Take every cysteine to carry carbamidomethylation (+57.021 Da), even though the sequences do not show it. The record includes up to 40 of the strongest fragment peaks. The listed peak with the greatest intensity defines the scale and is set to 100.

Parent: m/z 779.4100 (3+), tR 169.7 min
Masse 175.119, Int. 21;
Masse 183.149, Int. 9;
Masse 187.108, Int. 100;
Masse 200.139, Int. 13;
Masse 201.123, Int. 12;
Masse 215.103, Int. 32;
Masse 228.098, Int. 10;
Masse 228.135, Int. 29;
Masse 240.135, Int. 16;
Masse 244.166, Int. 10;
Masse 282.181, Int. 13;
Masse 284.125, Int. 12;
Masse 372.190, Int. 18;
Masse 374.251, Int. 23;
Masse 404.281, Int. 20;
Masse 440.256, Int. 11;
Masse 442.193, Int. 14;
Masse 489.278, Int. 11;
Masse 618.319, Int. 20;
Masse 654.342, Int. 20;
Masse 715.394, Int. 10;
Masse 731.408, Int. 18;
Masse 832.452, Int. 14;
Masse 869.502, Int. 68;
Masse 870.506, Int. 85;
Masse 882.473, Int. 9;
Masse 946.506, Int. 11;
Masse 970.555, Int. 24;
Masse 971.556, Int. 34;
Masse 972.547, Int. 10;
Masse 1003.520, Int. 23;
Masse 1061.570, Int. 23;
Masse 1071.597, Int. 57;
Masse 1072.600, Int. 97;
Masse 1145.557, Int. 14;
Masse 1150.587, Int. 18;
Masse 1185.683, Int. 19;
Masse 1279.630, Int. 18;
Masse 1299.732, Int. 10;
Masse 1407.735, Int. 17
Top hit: DVSSALDKLKEFGNTLEDKAR, confident
PTMs: none | Share of listed intensity explained: 39% | Species: Homo sapiens | Residues whose order the peaks leave open: D1-V2, S3-L6, D7-L9, K19-A20
Marked peaks: y1 at 175.12 | a2 at 187.11 | b2 at 215.10 | b3-H2O at 284.13 | y3 at 374.25 | b5-H2O at 442.19 | y4 at 489.28 | y5 at 618.32 | y6 at 731.41 | y7 at 832.45 | y15 2+ at 882.47 | y8 at 946.51 | y9 at 1003.52 | y19 2+ at 1061.57 | y10 at 1150.59 | y11 at 1279.63 | y12 at 1407.74

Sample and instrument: Source organism: Homo sapiens. Fragmentation mode: HCD.